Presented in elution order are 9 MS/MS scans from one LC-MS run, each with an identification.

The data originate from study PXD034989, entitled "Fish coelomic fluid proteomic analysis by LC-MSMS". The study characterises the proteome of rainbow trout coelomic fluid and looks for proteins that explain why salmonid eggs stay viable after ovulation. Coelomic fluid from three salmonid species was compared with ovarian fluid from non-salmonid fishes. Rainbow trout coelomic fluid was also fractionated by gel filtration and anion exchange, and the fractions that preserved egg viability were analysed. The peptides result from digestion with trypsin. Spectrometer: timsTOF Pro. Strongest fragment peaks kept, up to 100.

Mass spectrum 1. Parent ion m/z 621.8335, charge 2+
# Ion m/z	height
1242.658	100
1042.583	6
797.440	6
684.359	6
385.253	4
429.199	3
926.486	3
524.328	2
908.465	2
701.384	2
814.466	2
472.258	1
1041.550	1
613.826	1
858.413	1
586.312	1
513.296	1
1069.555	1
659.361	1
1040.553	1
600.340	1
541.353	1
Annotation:
ion	m/z
y3	385.253
b4	429.199
y7^2	472.258
y4-NH3	524.328
y4	541.353
y9^2	586.312
y5-NH3	684.359
y5	701.384
y6-NH3	797.440
y6	814.466
b7	858.413
y7-NH3	926.486
y8	1042.583
parent	1242.658
Interpretation: AEVELC(+57.02)RPLR
Estimated probability: 95%
Other contenders: none
Matched intensity: 94%
Measured neutral mass: 1241.652 Da

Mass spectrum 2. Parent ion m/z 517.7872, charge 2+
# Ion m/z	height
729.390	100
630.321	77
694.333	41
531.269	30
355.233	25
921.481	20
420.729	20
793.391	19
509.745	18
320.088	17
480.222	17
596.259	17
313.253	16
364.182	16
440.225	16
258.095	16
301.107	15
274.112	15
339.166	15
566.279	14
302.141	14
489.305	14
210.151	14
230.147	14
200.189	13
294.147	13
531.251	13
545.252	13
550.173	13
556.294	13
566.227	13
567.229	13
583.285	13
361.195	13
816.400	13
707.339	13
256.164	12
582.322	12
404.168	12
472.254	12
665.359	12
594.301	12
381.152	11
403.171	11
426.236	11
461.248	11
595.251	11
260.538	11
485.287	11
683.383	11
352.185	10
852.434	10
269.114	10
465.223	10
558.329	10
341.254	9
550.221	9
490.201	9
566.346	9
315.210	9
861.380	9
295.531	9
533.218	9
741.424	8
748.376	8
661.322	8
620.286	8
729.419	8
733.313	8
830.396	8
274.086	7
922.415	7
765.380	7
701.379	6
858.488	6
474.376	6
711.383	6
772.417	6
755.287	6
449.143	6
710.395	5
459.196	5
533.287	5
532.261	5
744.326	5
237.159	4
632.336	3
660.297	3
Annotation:
ion	m/z
y2-CH4SO	230.147
y2	294.147
b3	341.254
y7^2	461.248
y3	480.222
y4-CH4SO	531.251
y4	595.251
y5-CH4SO	630.321
y5	694.333
y6-CH4SO	729.390
b6	741.424
y6	793.391
y7	921.481
Interpretation: IKVVDWM(+15.99)K
Estimated probability: 90%
Other contenders: none
Matched intensity: 30%
Measured neutral mass: 1033.560 Da

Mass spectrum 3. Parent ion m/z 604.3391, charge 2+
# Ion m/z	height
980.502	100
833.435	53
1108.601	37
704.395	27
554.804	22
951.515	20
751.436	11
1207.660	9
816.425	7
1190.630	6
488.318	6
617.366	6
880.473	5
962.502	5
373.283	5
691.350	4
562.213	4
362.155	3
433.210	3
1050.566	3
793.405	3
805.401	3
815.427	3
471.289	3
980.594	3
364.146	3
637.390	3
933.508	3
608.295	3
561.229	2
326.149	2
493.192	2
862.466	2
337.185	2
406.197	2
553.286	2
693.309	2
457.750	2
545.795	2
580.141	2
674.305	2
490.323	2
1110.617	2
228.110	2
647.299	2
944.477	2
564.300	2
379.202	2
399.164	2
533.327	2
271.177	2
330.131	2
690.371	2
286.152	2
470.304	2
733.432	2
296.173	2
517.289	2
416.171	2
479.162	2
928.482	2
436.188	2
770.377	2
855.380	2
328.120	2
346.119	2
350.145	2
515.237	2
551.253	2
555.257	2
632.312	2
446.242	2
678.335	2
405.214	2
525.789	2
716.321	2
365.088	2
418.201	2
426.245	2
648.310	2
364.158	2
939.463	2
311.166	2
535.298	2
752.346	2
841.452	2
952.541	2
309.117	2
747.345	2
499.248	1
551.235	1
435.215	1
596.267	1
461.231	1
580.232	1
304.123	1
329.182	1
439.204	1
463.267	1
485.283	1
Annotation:
ion	m/z
y2-NH3	271.177
internal-KFE	405.214
y4-H2O	470.304
y4-NH3	471.289
y4	488.318
internal-FESE	493.192
b9^2	517.289
y9-H2O^2	545.795
y9^2	554.804
y5	617.366
y6	704.395
b7-H2O	815.427
b7-NH3	816.425
b7	833.435
y8-H2O	962.502
y8	980.502
y9	1108.601
Interpretation: VKFESELSIR
Estimated probability: 99%
Other contenders: none
Matched intensity: 57%
Measured neutral mass: 1206.664 Da

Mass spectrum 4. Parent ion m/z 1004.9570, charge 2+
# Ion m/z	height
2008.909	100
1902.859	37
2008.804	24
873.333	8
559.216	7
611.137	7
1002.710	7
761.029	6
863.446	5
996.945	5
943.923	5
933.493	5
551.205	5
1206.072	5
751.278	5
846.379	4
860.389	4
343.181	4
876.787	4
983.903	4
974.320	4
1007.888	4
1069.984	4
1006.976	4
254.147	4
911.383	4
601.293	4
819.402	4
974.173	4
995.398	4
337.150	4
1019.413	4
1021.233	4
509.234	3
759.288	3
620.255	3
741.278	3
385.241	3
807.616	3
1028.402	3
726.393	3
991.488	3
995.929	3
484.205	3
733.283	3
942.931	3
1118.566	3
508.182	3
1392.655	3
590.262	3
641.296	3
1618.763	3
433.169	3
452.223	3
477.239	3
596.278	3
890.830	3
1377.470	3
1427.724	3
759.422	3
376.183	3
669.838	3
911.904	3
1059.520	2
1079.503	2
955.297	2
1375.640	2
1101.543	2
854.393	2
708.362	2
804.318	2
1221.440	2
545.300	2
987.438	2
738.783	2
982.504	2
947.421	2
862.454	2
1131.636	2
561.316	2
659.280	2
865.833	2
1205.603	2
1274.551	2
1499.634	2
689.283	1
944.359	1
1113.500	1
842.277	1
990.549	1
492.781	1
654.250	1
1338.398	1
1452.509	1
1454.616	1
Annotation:
ion	m/z
b7	733.283
b8	804.318
y17^2	854.393
y8	862.454
b9-H2O	873.333
y18^2	911.904
y9	933.493
b10	1019.413
y11-NH3	1101.543
y11	1118.566
y12	1205.603
parent	2008.909
Interpretation: SVDGC(+57.02)VDASQGATSDEGLLK
Estimated probability: 90%
Other contenders: none
Matched intensity: 30%
Measured neutral mass: 2007.899 Da

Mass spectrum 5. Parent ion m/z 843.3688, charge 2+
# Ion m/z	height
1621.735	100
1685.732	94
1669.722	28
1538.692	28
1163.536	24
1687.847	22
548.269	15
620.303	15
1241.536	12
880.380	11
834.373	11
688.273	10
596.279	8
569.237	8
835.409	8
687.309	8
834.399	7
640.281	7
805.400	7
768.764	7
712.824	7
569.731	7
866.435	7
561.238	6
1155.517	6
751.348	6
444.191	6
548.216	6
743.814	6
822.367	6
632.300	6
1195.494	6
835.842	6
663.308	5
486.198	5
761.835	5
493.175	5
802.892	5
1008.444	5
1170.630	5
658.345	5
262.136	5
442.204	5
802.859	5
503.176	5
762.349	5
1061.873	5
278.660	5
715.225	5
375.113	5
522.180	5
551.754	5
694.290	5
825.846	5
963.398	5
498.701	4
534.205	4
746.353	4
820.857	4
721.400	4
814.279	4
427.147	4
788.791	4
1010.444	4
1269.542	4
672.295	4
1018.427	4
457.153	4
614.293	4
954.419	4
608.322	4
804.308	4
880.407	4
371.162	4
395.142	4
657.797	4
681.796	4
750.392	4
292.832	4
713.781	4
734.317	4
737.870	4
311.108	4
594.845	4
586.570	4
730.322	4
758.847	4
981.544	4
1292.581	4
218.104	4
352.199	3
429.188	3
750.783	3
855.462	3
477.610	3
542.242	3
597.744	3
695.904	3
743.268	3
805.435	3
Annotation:
ion	m/z
y2	262.136
b4	444.191
b6-CH4SO	614.293
y6	620.303
y13-NH3^2	712.824
y7-NH3	734.317
y7	751.348
parent-H2O^2	834.373
y8	880.380
y9	1008.444
y10	1155.517
y14	1538.692
parent	1685.732
Interpretation: M(+15.99)PQASFQEMAGMVDK
Estimated probability: 90%
Other contenders: none
Matched intensity: 25%
Measured neutral mass: 1684.723 Da

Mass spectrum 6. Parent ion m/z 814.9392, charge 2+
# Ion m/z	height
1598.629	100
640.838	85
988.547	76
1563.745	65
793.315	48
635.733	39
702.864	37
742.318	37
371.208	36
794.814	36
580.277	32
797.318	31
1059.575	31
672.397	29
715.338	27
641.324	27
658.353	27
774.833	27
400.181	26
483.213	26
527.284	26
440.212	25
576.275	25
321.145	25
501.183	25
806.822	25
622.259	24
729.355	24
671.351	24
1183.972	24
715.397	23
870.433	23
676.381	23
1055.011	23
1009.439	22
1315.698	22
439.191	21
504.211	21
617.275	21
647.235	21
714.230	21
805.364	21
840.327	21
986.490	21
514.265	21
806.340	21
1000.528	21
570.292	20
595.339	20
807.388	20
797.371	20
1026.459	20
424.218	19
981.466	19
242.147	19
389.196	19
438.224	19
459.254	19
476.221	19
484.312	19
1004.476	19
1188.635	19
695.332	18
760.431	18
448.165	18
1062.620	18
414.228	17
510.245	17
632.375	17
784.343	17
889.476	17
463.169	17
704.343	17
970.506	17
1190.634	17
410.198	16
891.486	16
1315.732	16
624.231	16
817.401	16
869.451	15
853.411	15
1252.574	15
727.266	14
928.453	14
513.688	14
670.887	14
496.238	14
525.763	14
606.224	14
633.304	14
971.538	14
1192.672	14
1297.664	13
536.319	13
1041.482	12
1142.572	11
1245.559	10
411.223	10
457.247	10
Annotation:
ion	m/z
b4-H2O	424.218
y4-NH3	484.312
b5	570.292
y5	632.375
b6	641.324
y11^2	658.353
y6	760.431
y7	889.476
y8	988.547
y9	1059.575
y11	1315.698
Interpretation: AELQQAVEQMQIIK
Estimated probability: 90%
Other contenders: none
Matched intensity: 13%
Measured neutral mass: 1627.864 Da

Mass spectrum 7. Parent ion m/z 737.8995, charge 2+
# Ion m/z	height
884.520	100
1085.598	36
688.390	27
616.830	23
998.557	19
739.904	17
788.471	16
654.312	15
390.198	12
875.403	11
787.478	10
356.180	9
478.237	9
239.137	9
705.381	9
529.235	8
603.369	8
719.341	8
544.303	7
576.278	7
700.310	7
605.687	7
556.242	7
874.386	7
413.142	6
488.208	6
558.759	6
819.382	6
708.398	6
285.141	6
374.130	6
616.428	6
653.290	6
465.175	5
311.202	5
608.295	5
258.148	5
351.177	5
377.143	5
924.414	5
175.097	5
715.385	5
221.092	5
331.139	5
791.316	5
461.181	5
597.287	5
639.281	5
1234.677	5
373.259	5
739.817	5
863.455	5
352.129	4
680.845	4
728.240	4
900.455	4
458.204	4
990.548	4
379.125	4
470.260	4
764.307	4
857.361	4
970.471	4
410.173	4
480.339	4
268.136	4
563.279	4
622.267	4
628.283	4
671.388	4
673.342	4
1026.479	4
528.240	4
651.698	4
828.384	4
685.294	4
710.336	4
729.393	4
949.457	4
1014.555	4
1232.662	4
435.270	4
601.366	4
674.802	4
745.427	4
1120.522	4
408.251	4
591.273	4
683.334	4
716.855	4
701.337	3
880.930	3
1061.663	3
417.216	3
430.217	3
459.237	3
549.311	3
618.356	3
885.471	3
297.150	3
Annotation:
ion	m/z
y3	373.259
b3	390.198
a5	563.279
b5	591.273
y5	601.366
y11^2	616.830
y6	688.390
parent-NH3^2	729.393
y7	787.478
y8	884.520
b9-NH3	970.471
y9	998.557
y10	1085.598
y11	1232.662
Interpretation: IEFSNPVSLDVVR
Estimated probability: 99%
Other contenders: none
Matched intensity: 36%
Measured neutral mass: 1473.784 Da

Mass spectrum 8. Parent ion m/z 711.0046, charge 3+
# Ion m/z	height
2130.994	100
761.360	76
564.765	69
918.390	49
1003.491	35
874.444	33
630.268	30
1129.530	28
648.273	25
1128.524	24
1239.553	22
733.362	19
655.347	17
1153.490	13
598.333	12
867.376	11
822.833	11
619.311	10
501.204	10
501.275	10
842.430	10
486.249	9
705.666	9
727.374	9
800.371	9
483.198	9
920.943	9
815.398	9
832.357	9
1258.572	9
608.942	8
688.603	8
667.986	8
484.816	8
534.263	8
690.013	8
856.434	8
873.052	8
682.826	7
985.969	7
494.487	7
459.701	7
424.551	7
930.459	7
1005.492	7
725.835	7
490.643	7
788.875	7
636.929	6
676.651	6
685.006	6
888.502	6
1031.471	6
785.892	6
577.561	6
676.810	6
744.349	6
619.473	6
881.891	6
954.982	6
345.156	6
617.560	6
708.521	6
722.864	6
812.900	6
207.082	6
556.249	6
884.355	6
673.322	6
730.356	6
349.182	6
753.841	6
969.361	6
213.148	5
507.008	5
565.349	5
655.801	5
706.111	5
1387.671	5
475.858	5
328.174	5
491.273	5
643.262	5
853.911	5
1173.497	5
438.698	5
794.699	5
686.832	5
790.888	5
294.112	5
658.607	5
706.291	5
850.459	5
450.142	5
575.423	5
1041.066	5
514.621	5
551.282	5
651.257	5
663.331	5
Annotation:
ion	m/z
y7^2	459.701
b4-H2O	483.198
b4	501.204
y4	534.263
y9-NH3^2	556.249
y9^2	564.765
b5-H2O	630.268
b5	648.273
y16^3	673.322
y12-H2O^2	733.362
b6	761.360
b7-H2O	856.434
b7	874.444
y7	918.390
b8	1003.491
y8	1031.471
y9	1128.524
y9 iso1	1129.530
y10-H2O	1239.553
parent	2130.994
Interpretation: (+42.01)-AYHSFLLEPISC(+57.02)HSWNK
Estimated probability: 99%
Other contenders: none
Matched intensity: 51%
Measured neutral mass: 2129.992 Da

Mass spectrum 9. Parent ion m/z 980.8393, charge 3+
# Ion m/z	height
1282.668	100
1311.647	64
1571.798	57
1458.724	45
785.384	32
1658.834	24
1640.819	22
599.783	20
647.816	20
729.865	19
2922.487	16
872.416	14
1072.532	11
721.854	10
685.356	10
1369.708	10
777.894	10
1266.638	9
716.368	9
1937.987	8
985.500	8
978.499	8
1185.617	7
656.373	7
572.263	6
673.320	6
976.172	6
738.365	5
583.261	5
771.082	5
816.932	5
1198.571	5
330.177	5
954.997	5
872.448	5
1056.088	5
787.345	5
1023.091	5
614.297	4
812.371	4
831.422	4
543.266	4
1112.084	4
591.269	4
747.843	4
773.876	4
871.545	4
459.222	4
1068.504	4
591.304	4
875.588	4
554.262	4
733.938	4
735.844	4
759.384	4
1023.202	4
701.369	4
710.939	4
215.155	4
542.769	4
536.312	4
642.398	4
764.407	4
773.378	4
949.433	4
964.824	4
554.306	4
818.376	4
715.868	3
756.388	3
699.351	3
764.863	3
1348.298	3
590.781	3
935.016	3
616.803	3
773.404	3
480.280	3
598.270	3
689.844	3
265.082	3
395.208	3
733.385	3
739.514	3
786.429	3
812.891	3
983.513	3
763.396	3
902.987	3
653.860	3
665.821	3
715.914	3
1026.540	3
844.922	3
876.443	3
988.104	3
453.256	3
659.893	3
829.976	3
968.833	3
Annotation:
ion	m/z
internal-SQDK	459.222
b10^2	542.769
b10^2 iso1	543.266
b5-H2O	554.262
b5	572.263
b11-H2O^2	590.781
b11-NH3^2	591.269
b11^2	599.783
b12-NH3^2	647.816
y13^2	685.356
b13^2	729.865
y14-NH3^2	733.385
b14-NH3^2	777.894
y7	785.384
y8	872.416
b18^2	978.499
y9	985.500
b19-NH3^2	1026.540
y10	1072.532
y21-H2O^2	1112.084
y11	1185.617
b11	1198.571
y12	1282.668
b12	1311.647
y13	1369.708
b13	1458.724
b14	1571.798
b15-H2O	1640.819
b15	1658.834
b18-H2O	1937.987
Interpretation: QLSQDKPSEANIFLSPISISTAFAM(+15.99)TK
Estimated probability: 90%
Other contenders: none
Matched intensity: 64%
Measured neutral mass: 2939.496 Da